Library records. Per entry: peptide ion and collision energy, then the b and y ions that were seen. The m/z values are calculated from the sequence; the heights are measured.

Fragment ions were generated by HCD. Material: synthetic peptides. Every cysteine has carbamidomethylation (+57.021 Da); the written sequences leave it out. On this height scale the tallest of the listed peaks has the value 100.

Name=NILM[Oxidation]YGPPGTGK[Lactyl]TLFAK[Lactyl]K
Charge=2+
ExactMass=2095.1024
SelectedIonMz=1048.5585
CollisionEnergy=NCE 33
m/z          rel_int (%)  label
147.113      9            y1
228.134      51           b2
341.218      52           b3
347.229      29           y2
418.266      20           y3
488.254      29           b4
565.334      22           y4
651.317      5            b5
678.419      14           y5
694.893      37           y12++
708.339      7            b6
723.404      4            y13++
779.466      14           y6
875.448      4            b16++
878.453      4            y15++
979.582      5            y7
991.537      3            y17++
1036.604     17           y8
1137.651     6            y9
1194.673     16           y10
1291.726     38           y11
1388.778     100          y12
1445.800     60           y13
1608.863     24           y14
1755.899     4            y15

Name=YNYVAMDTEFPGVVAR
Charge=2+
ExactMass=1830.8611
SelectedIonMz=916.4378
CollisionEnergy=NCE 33
m/z          rel_int (%)  label
175.119      23           y1
278.114      57           b2
441.177      23           b3
598.367      26           y6
745.436      20           y7
874.478      8            y8
975.526      100          y9
1090.553     26           y10
1221.593     35           y11
1292.630     56           y12
1391.699     16           y13

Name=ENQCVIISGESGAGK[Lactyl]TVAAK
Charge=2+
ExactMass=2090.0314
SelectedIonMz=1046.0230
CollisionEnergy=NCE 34
m/z          rel_int (%)  label
147.113      33           y1
218.150      17           y2
244.093      18           b2
289.187      22           y3
372.151      22           b3
388.255      26           y4
489.303      29           y5
874.499      25           y9
961.531      22           y10
1147.595     30           y12
1234.627     100          y13
1347.711     57           y14
1460.796     39           y15